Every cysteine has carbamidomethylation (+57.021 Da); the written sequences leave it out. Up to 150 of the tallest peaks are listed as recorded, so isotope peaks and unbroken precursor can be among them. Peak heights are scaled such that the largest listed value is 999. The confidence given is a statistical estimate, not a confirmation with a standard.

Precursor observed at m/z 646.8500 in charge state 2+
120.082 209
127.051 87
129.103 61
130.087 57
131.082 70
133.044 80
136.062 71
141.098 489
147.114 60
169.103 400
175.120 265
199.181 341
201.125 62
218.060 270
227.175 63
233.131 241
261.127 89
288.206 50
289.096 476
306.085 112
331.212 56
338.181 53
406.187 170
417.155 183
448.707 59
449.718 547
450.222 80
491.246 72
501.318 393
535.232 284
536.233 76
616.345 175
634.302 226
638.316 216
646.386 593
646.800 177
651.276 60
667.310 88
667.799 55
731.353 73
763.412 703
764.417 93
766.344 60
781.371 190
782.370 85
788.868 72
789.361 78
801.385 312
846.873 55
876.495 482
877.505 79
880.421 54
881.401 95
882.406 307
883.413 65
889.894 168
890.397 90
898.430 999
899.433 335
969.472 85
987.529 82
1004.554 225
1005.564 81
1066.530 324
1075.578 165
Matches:
1. LLPAPYFNETK: 0.99
Modifications: none | Chemical formula: C62H93N13O17 | Calculated monoisotopic mass: 1291.6812 Da | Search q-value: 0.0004 | Taxon: Brucella abortus | Neutral mass: 1291.685 Da
Assignments:
120.082  imm F
129.103  y_1-H2O
130.087  y_1-NH3
147.114  y_1
199.181  a_2
227.175  b_2
449.718  y_7++
450.222  y_7++ M+1
491.246  y_4
638.316  y_5
651.276  PYFNE internal
801.385  y_6
880.421  y_7-H2O
881.401  y_7-NH3
898.430  y_7
899.433  y_7 M+1
969.472  y_8
1066.530  y_9

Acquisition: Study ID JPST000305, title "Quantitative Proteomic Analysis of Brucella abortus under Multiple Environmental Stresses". Source species: Brucella abortus. Sample details: strain: 104-M; material: cells. For digestion, trypsin was used. Instrument | Q Exactive.